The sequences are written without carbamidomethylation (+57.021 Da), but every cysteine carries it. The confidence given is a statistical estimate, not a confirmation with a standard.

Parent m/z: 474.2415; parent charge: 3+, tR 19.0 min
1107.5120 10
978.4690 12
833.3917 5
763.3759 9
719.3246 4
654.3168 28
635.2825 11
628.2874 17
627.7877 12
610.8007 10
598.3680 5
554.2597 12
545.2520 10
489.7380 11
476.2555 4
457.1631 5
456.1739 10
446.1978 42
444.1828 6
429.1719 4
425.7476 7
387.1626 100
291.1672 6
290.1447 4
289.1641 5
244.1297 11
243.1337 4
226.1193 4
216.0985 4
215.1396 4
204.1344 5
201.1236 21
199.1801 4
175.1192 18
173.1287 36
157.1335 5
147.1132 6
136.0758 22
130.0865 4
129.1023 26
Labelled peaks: y1-H2O (129.1023), y1-NH3 (130.0865), y1 (147.1132), a2 (173.1287), b2 (201.1236), y2 (204.1344), y3 (291.1672), y9^2 (489.7380), y10-H2O^2 (545.2520), y10^2 (554.2597), y11^2 (610.8007), y6 (635.2825), y12^2 (654.3168), y7 (763.3759), y9 (978.4690), y10 (1107.5120)
Leading candidate: ISIESQKCPSSGK (confidence 99%)
Chemical formula: C58H101N17O22S
Calculated mass: 1419.7028 Da
Mass error: -0.1 ppm
Matched intensity: 42%
Bonds covered: 9 of 12
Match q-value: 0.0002
Organism: Dicentrarchus labrax
Stretches of unproven order: S5-Q6, C8-S10

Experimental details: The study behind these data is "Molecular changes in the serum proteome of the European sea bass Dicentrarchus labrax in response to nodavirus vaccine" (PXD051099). Sample origin: Dicentrarchus labrax. Sample conditions: material: blood serum. Proteins were subjected to digestion with trypsin. MS/MS acquired on Orbitrap Exploris 480.